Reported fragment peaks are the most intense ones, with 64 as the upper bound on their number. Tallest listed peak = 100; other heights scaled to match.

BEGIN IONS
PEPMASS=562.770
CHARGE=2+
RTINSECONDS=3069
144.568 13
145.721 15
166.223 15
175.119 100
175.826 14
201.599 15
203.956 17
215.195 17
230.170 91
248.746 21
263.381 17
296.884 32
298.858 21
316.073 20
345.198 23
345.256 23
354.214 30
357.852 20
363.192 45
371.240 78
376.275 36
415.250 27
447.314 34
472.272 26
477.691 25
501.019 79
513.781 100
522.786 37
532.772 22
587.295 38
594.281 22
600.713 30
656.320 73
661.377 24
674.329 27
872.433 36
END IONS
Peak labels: 175.119 [y1], 371.240 [y3], 415.250 [b2], 472.272 [b3], 587.295 [b4], 354.214 [y3-17], 656.320 [b5-98], 513.781 [prec-98^2+], 230.170 [intact tag]
Matches:
1) [TMT6plex]-GQGDS[Phospho]PVR, 0.99
Formula: C40[13C]4H75N13[15N]O18P | Monoisotopic mass: 1123.5226 Da | Bonds covered: 5 of 7 | Observed mass: 1123.525 Da

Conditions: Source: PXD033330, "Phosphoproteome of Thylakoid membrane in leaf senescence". The analysed material came from Arabidopsis thaliana. Experimental condition: material: leaf thylakoid membrane; extract: phosphopeptides (Fe3+-NTA IMAC enrichment); fraction: 03. Proteins were subjected to digestion with trypsin. Instrument: Q Exactive.